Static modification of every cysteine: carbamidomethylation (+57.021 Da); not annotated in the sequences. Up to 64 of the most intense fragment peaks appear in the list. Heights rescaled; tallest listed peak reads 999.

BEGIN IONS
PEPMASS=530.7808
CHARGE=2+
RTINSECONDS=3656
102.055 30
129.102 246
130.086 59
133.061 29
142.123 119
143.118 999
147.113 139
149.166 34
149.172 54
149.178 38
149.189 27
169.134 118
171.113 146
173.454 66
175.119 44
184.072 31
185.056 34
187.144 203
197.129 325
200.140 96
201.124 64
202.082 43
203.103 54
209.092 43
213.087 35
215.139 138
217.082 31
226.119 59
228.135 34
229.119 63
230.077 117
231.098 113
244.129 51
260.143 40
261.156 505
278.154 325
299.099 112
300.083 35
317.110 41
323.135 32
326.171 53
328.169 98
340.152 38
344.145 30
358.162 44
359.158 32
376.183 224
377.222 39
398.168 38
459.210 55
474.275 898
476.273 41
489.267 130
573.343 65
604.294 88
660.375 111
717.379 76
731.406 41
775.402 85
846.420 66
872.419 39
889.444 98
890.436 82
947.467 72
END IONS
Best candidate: ITELDLNDK
Reliability: confident
Other candidates: none in contention
Modified residues: none
Chemical formula: C45H77N11O18
Mass error: +2.1 ppm
Explained intensity: 28%
Bonds covered: 7 of 8
Protein: 4-hydroxy-3-methylbut-2-enyl diphosphate reductase (ispH, A0A3P1VKD2)
Precursor neutral mass: 1059.547 Da
Peak identities: immonium E = 102.06, y1-H2O = 129.10, y1-NH3 = 130.09, y1 = 147.11, a2 = 187.14, b2-H2O = 197.13, b2 = 215.14, y2-H2O = 244.13, b3-H2O = 326.17, int(ELD-H2O) = 340.15, int(ELD) = 358.16, y3-NH3 = 359.16, y3 = 376.18, int(TELD) = 459.21, y4 = 489.27, y5 = 604.29, y6 = 717.38, y7 = 846.42, y8 = 947.47
Another precursor seems to contribute: GINDSVPVMK (2+, m/z 530.28): b2 = 171.11, y2 = 278.15, y3 = 377.22, y4 = 474.28, y5 = 573.34, y6 = 660.38, y7 = 775.40, y8 = 889.44

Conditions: organism=Fusobacterium nucleatum subsp. nucleatum ATCC 23726. Recorded for this sample: strain: ATCC 23726; material: cells; genome: NZ_CP028109.1. Protease: trypsin. MS instrument: Orbitrap Fusion | fragmentation: HCD.